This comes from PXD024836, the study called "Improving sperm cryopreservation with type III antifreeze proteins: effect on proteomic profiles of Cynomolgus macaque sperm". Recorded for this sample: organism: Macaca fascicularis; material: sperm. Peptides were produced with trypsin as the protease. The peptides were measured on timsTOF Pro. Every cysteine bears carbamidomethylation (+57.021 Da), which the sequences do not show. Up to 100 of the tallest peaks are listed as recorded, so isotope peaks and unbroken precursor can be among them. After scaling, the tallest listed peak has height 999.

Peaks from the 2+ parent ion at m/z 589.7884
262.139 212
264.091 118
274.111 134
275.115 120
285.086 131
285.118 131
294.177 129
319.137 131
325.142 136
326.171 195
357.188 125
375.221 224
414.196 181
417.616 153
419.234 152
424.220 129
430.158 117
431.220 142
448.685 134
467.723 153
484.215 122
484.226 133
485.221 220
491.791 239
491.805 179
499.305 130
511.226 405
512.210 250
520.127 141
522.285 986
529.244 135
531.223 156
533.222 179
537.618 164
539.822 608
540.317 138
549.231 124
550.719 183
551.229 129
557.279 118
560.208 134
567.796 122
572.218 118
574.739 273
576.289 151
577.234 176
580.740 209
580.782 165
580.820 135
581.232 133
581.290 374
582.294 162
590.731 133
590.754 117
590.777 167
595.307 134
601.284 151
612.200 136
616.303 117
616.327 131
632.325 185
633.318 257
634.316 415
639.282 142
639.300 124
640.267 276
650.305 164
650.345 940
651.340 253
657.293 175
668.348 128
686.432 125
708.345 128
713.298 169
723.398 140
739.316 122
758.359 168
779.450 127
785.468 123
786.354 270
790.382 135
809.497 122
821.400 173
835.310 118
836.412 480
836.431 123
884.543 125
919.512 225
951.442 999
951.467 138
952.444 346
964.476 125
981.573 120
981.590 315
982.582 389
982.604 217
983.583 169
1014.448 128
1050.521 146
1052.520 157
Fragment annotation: {"262.139": "y2", "375.221": "y3", "522.285": "y4", "650.345": "y5", "836.431": "y6", "951.467": "y7", "1050.521": "y8", "529.244": "b4", "657.293": "b5", "633.318": "y5-NH3", "467.723": "y7-NH3^2", "511.226": "b4-H2O", "512.210": "b4-NH3", "639.282": "b5-H2O", "640.267": "b5-NH3", "786.354": "b6-H2O", "1014.448": "b8-H2O", "580.782": "parent-H2O^2", "581.290": "parent-NH3^2", "577.234": "int. N[Deamidated]WQF"}
Top candidate: QVN[Deamidated]WQFIDK (0.99)
Modified residues: deamidation on N3
Mass error: -12.3 ppm
Bonds covered: 7 of 8
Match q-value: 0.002
Measured neutral mass: 1177.562 Da
Order not fixed by the main ion series: D8-K9